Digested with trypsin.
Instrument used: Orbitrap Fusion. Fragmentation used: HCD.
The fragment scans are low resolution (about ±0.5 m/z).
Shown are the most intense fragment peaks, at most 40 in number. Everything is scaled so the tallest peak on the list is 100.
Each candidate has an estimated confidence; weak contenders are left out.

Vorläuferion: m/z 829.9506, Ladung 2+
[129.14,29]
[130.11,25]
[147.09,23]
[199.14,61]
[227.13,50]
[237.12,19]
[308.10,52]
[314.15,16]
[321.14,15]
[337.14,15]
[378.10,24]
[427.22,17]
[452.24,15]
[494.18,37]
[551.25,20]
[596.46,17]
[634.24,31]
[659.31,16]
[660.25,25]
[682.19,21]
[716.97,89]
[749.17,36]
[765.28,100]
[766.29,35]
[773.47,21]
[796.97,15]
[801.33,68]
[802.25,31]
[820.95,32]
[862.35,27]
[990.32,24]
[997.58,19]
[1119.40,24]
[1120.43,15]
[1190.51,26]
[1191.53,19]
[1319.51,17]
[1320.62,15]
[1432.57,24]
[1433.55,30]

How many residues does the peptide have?
Residues: 16.

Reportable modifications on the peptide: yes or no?
No, none to report.

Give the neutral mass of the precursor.
The calculation (m/z − 1.00728) × 2 returns 1657.887 Da.

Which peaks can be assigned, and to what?
147.09 is y1 +K, 634.24 is y7, 749.17 is y8 +D, 862.35 is y9 +I, 990.32 is y10 +K, 1119.40 is y11 +E, 1190.51 is y12 +A, 1319.51 is y13 +E, 660.25 is y13 2+, 1432.57 is y14 +L, 716.97 is y14 2+, 773.47 is y15 2+ +I, 227.13 is b2 +II, 129.14 is y1-H2O, 314.15 is y3-H2O, 551.25 is y11-H2O 2+, 452.24 is b4-NH3, 199.14 is a2, 997.58 is a9, 820.95 is parent-H2O 2+, 1120.43 is y11 isotope, 1191.53 is y12 isotope, 1320.62 is y13 isotope

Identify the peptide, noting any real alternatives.
IILEAEKIDGGSTQGK
Posterior probability: 99%

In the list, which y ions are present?
y1, y7, y8, y9, y10, y11, y12, y13, y14 and y15.

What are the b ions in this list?
b2.

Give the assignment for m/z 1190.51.
The ion at m/z 1190.51 is y12, corresponding to the last 12 residues (AEKIDGGSTQGK), charge 1+.

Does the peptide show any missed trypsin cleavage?
1 (after K7).